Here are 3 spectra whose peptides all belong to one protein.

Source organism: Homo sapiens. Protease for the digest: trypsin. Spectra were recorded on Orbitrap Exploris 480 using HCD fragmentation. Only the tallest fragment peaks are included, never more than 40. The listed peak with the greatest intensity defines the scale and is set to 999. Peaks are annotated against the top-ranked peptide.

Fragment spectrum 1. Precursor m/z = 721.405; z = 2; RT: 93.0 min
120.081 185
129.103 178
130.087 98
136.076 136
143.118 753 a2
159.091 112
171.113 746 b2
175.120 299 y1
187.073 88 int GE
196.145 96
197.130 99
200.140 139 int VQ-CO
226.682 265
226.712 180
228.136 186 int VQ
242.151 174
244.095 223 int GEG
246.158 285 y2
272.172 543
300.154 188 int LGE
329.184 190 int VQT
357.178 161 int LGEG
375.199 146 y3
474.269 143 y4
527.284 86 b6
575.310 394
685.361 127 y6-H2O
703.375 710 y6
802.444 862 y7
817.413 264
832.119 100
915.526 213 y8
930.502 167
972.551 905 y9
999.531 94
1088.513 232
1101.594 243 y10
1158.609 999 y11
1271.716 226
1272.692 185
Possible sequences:
- AVLGEGLVQTVEAR: 99%

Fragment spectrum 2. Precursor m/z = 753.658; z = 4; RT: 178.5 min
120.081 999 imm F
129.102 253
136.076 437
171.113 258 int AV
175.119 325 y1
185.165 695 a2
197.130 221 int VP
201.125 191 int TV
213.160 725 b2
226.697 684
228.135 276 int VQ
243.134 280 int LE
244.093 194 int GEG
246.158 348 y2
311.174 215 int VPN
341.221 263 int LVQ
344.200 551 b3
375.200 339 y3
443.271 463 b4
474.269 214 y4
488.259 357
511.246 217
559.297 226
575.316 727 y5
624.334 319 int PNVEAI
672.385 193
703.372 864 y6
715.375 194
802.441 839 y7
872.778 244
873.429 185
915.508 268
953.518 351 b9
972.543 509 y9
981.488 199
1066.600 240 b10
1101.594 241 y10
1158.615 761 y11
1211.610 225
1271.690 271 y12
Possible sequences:
- LVMVPNVEAILEDFAVLGEGLVQTVEAR: 99%

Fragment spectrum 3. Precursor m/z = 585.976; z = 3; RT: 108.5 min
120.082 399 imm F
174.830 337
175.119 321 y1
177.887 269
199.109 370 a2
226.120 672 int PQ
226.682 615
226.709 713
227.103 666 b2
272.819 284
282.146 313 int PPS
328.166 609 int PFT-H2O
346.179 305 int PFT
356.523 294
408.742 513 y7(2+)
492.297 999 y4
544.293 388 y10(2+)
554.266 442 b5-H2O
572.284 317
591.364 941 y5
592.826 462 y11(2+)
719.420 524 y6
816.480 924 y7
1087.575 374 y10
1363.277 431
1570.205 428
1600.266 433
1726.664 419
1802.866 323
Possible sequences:
- PEPFTPPSSPQVGFLR: 99%

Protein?
Nucleolar protein 6 (NOL6, Q9H6R4).

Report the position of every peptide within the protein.
PEPFTPPSSPQVGFLR (887-902), LVMVPNVEAILEDFAVLGEGLVQTVEAR (1113-1140), AVLGEGLVQTVEAR (1127-1140).

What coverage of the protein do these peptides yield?
Coverage = 44/1146 residues = 4%.